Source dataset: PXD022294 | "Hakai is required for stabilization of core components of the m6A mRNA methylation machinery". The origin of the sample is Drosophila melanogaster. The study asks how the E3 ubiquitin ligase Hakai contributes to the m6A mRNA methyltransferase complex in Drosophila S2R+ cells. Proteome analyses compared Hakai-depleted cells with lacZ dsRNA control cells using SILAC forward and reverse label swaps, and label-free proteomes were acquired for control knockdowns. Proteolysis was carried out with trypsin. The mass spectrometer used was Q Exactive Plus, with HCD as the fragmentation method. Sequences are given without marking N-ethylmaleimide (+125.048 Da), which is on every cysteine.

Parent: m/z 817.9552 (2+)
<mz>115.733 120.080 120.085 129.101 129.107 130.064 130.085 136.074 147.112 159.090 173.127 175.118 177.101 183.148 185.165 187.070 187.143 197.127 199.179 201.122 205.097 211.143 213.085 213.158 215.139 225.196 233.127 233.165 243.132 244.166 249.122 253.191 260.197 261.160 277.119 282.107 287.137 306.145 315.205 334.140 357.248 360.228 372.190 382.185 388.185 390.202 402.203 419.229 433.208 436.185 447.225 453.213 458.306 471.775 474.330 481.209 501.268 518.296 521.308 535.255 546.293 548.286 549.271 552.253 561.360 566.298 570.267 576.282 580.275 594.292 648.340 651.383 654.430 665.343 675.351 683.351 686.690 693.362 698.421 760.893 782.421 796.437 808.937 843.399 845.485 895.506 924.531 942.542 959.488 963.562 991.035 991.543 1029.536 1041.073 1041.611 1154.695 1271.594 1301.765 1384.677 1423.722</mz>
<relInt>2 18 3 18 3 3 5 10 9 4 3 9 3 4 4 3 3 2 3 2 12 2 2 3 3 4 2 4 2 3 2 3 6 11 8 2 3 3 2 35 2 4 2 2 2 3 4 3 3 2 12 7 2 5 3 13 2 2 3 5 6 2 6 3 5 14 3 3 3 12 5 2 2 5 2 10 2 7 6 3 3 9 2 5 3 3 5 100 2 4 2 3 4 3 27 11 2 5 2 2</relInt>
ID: FGEFLVPFHSTILK
How sure: 90%
Calculated mass: 1633.8868 Da
Cleavages seen: 11 of 13
Protein: Cullin-associated NEDD8-dissociated protein 1 (Cand1, Q9VKY2)
Position in protein: 163-176
Taxon: Drosophila melanogaster
Observed mass: 1633.896 Da
Labelled peaks:
147.112 y1
260.197 y2
474.330 y4
561.360 y5
698.421 y6
845.485 y7
942.542 y8
471.775 y8 2+
1041.611 y9
521.308 y9 2+
1154.695 y10
1301.765 y11
651.383 y11 2+
205.097 b2
334.140 b3
481.209 b4
594.292 b5
693.362 b6
129.101 y1-H2O
130.085 y1-NH3
924.531 y8-H2O
576.282 b5-H2O
675.351 b6-H2O
177.101 a2
306.145 a3
453.213 a4
566.298 a5
185.165 internal-LV-CO
187.070 internal-GE
187.143 internal-TI-CO
197.127 internal-VP
213.158 internal-LV
215.139 internal-TI
233.165 internal-FL-CO
249.122 internal-EF-CO
261.160 internal-FL
277.119 internal-EF
360.228 internal-FLV
372.190 internal-EFL-H2O
382.185 internal-PFH
390.202 internal-EFL
447.225 internal-GEFL
570.267 internal-PFHST
683.351 internal-PFHSTI
120.080 imm F